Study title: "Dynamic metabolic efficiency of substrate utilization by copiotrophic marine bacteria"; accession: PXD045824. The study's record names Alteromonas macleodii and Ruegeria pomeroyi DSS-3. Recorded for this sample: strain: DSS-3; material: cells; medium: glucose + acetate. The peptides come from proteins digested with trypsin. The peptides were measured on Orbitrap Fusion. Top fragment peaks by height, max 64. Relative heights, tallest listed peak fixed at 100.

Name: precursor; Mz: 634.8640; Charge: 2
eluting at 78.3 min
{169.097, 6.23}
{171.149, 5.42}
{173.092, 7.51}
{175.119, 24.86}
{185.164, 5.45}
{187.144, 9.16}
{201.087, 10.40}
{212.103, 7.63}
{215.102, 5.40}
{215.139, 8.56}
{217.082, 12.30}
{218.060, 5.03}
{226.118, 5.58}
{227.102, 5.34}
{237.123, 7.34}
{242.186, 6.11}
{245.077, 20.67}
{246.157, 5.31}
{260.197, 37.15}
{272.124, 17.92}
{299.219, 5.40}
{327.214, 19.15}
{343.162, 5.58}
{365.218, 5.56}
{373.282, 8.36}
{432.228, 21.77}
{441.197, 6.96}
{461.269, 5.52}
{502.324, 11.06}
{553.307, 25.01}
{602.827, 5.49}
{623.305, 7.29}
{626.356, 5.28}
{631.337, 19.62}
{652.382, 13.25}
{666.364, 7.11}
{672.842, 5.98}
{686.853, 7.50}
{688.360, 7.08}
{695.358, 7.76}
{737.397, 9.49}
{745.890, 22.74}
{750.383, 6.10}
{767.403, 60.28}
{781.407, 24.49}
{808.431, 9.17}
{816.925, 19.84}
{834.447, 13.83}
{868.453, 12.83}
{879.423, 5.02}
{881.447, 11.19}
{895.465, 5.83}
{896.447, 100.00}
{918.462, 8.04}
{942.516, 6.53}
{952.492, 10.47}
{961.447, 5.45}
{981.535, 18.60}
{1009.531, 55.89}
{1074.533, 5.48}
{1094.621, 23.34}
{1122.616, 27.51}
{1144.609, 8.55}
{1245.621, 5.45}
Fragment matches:
896.447	b8
767.403	b7
1009.531	b9
260.197	y2
1122.616	b10
553.307	b5
1094.621	a10
245.077	DE internal
327.214	b3
981.535	a9
652.382	b6
868.453	a8
217.082	DE-CO internal
502.324	y4
373.282	y3
441.197	PEVD internal
942.516	y8
242.186	y2-H2O
750.383	b7-NH3
215.102	VD internal
299.219	a3
227.102	PE internal
626.356	p-NH3 2+
879.423	b8-NH3
Possible peptides:
  RAVPEVDELLK (prob. 99%)
Elemental formula: C56H97N15O18
Protein: 27 kDa outer membrane protein, putative (SPO2591, Q5LQA2)
Precursor neutral mass: 1267.713 Da
Stretches of unproven order: R1-V3, P4-E5